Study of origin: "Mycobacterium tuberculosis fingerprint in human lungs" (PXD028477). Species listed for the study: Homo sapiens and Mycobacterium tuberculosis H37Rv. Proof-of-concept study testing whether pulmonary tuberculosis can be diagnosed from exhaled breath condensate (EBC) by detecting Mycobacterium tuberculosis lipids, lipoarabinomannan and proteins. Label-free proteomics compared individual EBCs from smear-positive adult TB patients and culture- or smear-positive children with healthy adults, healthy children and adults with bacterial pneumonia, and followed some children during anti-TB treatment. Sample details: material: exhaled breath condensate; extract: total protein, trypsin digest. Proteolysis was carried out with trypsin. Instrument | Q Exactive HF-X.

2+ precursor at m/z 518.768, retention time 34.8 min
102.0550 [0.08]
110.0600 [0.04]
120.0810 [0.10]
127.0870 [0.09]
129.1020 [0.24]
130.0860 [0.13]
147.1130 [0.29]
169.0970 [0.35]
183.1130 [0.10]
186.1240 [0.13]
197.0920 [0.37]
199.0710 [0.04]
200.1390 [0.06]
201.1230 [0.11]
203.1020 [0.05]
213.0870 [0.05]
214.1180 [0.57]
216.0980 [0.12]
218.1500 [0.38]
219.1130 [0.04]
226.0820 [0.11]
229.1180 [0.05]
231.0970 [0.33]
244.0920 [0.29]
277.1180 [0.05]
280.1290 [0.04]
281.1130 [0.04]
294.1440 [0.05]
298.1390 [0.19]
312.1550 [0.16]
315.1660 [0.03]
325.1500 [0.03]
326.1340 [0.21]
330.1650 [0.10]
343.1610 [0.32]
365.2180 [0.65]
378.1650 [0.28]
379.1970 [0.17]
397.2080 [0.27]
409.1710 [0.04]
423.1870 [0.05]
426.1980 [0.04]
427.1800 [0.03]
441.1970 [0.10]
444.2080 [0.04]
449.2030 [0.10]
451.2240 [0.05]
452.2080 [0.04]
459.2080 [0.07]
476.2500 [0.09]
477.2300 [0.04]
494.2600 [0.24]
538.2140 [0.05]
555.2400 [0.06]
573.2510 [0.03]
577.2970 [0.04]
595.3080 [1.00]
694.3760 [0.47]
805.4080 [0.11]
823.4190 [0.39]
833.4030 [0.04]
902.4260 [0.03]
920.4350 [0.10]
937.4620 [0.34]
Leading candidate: VNEVTEFAK (confidence 99%)
Formula: C46H73N11O16
Precursor neutral mass: 1035.521 Da
Peak labels: y5 at 595.3080 | y3 at 365.2180 | b2 at 214.1180 | y6 at 694.3760 | y7 at 823.4190 | y2 at 218.1500 | b2-NH3 at 197.0920 | y8 at 937.4620 | internal TE at 231.0970 | b3 at 343.1610 | internal NE at 244.0920 | y1 at 147.1130 | internal TEF at 378.1650 | y1-H2O at 129.1020 | y4 at 494.2600 | b3-NH3 at 326.1340 | internal EVT-H2O at 312.1550 | a2 at 186.1240 | y1-NH3 at 130.0860 | internal NE-CO at 216.0980 | y2-NH3 at 201.1230 | internal NE-H2O at 226.0820 | y7-H2O at 805.4080 | y8-NH3 at 920.4350 | internal TEFA at 449.2030 | immonium F at 120.0810 | internal EVT at 330.1650 | y4-H2O at 476.2500 | immonium E at 102.0550 | internal EVTE at 459.2080 | y2-H2O at 200.1390 | internal TE-CO at 203.1020 | internal EV at 229.1180 | internal TE-H2O at 213.0870 | internal EF at 277.1180 | y5-H2O at 577.2970 | internal FA at 219.1130 | internal NEVT at 444.2080 | y4-NH3 at 477.2300 | b3-H2O at 325.1500 | a3 at 315.1660